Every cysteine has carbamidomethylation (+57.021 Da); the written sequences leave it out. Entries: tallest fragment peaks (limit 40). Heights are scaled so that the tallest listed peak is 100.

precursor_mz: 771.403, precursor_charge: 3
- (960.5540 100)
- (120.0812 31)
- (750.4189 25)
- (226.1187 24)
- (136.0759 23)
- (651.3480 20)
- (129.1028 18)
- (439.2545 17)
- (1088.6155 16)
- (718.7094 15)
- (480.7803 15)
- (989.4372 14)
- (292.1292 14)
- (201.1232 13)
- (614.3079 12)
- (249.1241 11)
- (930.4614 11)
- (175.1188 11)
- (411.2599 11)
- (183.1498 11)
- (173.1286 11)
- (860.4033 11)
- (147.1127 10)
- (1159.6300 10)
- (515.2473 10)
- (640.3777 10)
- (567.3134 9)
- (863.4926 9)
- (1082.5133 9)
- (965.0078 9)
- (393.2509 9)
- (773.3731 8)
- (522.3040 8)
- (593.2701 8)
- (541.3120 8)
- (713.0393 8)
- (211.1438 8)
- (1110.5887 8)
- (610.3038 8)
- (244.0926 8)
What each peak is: F immonium at 120.0812 | Y immonium at 136.0759 | int. SI-CO at 173.1286 | y1 at 175.1188 | int. PL-CO at 183.1498 | int. SI at 201.1232 | int. PL at 211.1438 | int. QP at 226.1187 | int. NE at 244.0926 | int. FT at 249.1241 | int. YQ at 292.1292 | int. PLVE at 439.2545 | y8^2 at 480.7803 | b5 at 515.2473 | y4 at 522.3040 | b6 at 614.3079 | y5 at 651.3480 | y18^3 at 718.7094 | y6 at 750.4189 | y7 at 863.4926 | y8 at 960.5540 | y9 at 1088.6155 | y10 at 1159.6300
Best match: ASNELVYQFTAQPLVESIFR
Reliability: 99%
Close rivals: nothing close
Mods: none | Bonds covered: 11 of 19 | From protein: Kinesin-like protein KIF2B (KIF2B, Q8N4N8) | Residues: 274-293 | Order not fixed by the main ion series: A1-S2, N3-L5, Y7-T10, S17-F19

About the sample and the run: This one is from Homo sapiens. Proteolytic enzyme: trypsin. Fragmented by HCD.